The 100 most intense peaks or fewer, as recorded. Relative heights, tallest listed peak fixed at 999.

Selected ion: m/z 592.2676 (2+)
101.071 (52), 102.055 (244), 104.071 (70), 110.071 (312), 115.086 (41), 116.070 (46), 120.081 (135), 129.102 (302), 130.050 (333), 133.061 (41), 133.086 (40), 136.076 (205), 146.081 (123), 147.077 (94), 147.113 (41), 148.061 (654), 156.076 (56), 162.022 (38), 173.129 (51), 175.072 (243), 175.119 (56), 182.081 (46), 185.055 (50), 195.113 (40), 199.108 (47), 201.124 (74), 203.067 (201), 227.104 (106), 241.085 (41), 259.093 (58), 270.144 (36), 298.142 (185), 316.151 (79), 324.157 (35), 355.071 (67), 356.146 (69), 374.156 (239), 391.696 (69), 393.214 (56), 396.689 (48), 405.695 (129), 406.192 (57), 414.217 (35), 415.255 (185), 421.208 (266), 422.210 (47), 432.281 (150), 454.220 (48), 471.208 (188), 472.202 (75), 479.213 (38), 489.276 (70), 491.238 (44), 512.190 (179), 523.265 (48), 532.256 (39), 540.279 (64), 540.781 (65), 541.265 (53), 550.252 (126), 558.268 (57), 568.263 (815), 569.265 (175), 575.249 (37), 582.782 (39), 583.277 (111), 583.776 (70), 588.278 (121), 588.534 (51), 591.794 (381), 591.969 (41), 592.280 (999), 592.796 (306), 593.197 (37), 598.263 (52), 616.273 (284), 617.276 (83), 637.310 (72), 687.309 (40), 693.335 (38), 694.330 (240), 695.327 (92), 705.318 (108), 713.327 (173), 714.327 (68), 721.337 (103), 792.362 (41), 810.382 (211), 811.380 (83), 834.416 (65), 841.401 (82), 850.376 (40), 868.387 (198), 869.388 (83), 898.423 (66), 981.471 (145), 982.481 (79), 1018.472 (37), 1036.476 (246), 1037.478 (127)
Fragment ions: y1 148.061, y3 374.156, y4 471.208, y5 568.263, y6 705.318, y7 868.387, y8 981.471, y8^2 491.238, b2 203.067, b3 316.151, b4 479.213, b5 616.273, b6 713.327, b7 810.382, b7^2 405.695, b8^2 454.220, b9 1036.476, y1-18 130.050, y2-18 259.093, y3-18 356.146, y5-18 550.252, y6-18 687.309, y7-18 850.376, b2-18 185.055, b3-18 298.142, b5-18 598.263, b7-18 792.362, b7-18^2 396.689, b9-18 1018.472, a2 175.072, a5 588.278, internal SL-28 173.129, internal PP 195.113, internal PE-28 199.108, internal SL 201.124, internal PE 227.104, internal PPE 324.157, internal LYH 414.217, internal PPPE 421.208, E immonium 102.055, H immonium 110.071, Y immonium 136.076, internal PPPE+i 422.210, y5+i 569.265, b5+i 617.276, b6+i 714.327, b7+i 811.380, y7+i 869.388, y8+i 982.481, b9+i 1037.478
Proposed peptide: DSLYHPPPEE
Probability: 99%
PTMs: none; Molecular formula: C53H74N12O19; Calculated mass: 1182.5193 Da; Precursor mass error: +1.1 ppm; Taxon: Homo sapiens

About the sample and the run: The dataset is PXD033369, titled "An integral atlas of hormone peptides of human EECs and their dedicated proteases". The sample originates from Homo sapiens. Sample details: genotype: wild type. Peptides analyzed as is, no protease digest. Instrument used: Orbitrap Exploris 480.